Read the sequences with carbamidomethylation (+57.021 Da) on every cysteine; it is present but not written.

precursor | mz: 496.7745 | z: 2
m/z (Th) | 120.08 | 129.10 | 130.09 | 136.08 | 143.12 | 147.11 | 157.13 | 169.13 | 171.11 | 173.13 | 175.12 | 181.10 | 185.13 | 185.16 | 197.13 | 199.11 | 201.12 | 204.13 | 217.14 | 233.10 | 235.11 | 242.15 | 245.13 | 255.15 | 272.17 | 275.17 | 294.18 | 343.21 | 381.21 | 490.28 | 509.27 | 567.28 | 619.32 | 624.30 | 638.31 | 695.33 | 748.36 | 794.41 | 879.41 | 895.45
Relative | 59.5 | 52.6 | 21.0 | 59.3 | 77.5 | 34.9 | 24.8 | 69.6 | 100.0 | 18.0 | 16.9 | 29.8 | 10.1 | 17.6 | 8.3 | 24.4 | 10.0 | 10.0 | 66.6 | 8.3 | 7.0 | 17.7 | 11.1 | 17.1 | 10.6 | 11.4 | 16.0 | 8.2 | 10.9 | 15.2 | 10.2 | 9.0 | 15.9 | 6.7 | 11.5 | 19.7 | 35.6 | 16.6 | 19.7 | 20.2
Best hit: GLALAYEAGK, 99%
Calculated monoisotopic mass: 991.5338 Da
Precursor mass error: +0.6 ppm
Share of listed intensity explained: 40%
Backbone bonds with an ion: 7 of 9
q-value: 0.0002
Measured neutral mass: 991.534 Da
Ion assignments:
y1-H2O 129.10
y1-NH3 130.09
immonium Y 136.08
a2 143.12
y1 147.11
b2 171.11
y2 204.13
b3 242.15
y3 275.17
y5 567.28
y6 638.31

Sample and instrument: Digestion was done with trypsin. Run on Q Exactive HF, fragmented with HCD.